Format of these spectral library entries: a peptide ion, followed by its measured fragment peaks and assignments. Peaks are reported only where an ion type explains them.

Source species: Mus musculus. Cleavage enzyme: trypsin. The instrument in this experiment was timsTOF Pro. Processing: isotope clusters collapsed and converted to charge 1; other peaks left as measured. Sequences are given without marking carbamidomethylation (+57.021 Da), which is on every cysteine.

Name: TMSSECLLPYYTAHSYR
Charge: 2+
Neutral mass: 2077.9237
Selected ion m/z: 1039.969
Product m/z	rel. int.	annotation
2078.9348	100	precursor
1157.5353	55	y9
1270.6163	13	y10
791.3061	8	b7-H2O
562.2674	7	y4
904.3882	7	b8-H2O
696.2313	6	b6
809.3138	6	b7
633.3108	5	y5
425.2121	4	y3
922.3856	3	b8
734.3461	3	y6
518.1855	3	b5-H2O
1042.4587	3	y8-H2O
897.4135	3	y7
678.2194	3	b6-H2O
1140.5022	2	y9-NH3
1977.8888	2	y16
Estimated confidence: high, 99%

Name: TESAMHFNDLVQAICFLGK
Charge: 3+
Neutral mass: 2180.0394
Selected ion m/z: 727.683
Product m/z	rel. int.	annotation
808.4349	100	y7
936.4918	83	y8
737.3985	61	y6
1950.9570	59	y17
1118.4865	56	a10
1033.3984	54	b9
1146.4833	19	b10
1129.4623	18	b10-NH3
573.7485	15	b10^2
1035.5664	13	y9
919.4609	12	y8-NH3
1245.5533	12	b11
468.7449	12	y8^2
624.3054	12	y5
464.2863	11	y4
687.3162	9	b12^2
203.1016	9	a2
657.2584	7	b6
1355.6029	6	b12-H2O
1444.6606	5	b13
231.0942	5	b2
721.6863	4	precursor-H2O^3
770.8468	4	b14-NH3^2
Estimated confidence: high, 99%